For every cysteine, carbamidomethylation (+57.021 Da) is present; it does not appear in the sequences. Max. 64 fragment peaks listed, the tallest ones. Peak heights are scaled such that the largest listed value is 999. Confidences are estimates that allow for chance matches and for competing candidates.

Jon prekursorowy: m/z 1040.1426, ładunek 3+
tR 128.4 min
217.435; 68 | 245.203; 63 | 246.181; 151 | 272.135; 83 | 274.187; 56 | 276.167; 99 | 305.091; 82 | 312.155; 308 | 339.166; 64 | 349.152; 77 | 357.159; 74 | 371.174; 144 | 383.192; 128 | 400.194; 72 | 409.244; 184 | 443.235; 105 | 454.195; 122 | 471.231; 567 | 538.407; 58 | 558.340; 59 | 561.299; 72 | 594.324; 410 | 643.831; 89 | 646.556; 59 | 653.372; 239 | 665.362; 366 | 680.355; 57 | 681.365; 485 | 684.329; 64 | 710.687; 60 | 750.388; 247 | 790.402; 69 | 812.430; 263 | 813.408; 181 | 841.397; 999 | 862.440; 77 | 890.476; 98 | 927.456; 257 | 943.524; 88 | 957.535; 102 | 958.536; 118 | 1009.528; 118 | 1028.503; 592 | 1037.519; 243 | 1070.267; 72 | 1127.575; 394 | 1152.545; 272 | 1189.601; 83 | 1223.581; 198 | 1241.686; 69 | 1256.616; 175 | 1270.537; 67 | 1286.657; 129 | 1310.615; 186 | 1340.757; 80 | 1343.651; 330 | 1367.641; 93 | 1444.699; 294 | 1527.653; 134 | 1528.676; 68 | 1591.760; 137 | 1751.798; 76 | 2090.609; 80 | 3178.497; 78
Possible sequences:
* RDQAPICPVDASGCFTSEVTDFAGQYVK | 99%
Modified residues: only the fixed ones | Formula: C134H204N36O46S2 | Calculated mass: 3117.4172 Da | Mass error: -3.6 ppm | Matched intensity: 76% | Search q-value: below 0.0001
Peak identities:
  246.181 y2
  272.135 b2
  305.091 internal SGC
  312.155 internal PVD
  349.152 internal GQY
  357.159 internal CPV
  371.174 internal PIC
  383.192 internal PVDA
  400.194 b3
  409.244 y3
  443.235 a4
  471.231 b4
  594.324 y5
  653.372 a6
  665.362 y6
  681.365 b6
  812.430 y7
  813.408 a7
  841.397 b7
  927.456 y8
  1009.528 a9
  1028.503 y9
  1037.519 b9
  1127.575 y10
  1152.545 b10
  1223.581 b11
  1256.616 y11
  1310.615 b12
  1343.651 y12
  1367.641 b13
  1444.699 y13
  1591.760 y14
  1751.798 y15

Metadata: The material is from Dicentrarchus labrax. Conditions of this sample: material: liver; time: 85 days of feeding. The proteins had been digested by trypsin. Note that the instrument was Q Exactive.